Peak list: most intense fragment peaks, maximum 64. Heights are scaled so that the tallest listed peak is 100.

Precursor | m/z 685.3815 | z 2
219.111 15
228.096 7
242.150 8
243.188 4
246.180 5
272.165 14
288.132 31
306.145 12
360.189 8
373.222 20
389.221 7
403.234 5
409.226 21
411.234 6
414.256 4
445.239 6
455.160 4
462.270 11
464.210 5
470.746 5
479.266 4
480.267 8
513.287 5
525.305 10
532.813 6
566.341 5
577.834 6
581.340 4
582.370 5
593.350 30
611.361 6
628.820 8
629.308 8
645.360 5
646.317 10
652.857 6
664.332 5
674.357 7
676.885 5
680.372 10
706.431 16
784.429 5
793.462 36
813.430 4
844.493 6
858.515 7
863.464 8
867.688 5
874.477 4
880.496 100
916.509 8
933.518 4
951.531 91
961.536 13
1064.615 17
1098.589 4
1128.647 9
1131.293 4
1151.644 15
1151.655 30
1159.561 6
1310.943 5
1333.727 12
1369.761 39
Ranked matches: {"AFSIASSLLAHPR": "99%"}
Mods: none
Chemical formula: C62H100N18O17
Theoretical neutral mass: 1368.7514 Da
Precursor error: -2.1 ppm
Backbone bonds with an ion: 10 of 12
Protein: NADPH-dependent diflavin oxidoreductase 1 (Ndor1, A2AI05)
Residues: 383-395
Taxon: Mus musculus
Neutral mass: 1368.748 Da
Assignments: 409.226 y3; 480.267 y4; 593.350 y5; 706.431 y6; 793.462 y7; 880.496 y8; 951.531 y9; 1064.615 y10; 532.813 y10^2; 1151.655 y11; 219.111 b2; 306.145 b3; 664.332 b7; 961.536 b10; 1098.589 b11; 863.464 y8-NH3; 933.518 y9-H2O; 288.132 b3-H2O; 646.317 b7-H2O; 1369.761 precursor

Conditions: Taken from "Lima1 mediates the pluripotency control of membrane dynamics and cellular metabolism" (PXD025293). Sample species: Mus musculus. Recorded for this sample: treatment: proximity-dependent biotinylation of Lima1 interactors; extract: anti-biotin antibody enrichment of biotinylated peptides. Proteins were proteolysed with trypsin. The mass spectrometer used for acquisition was timsTOF Pro. Fragment peaks have been charge-reduced to 1+ wherever their charge could be determined.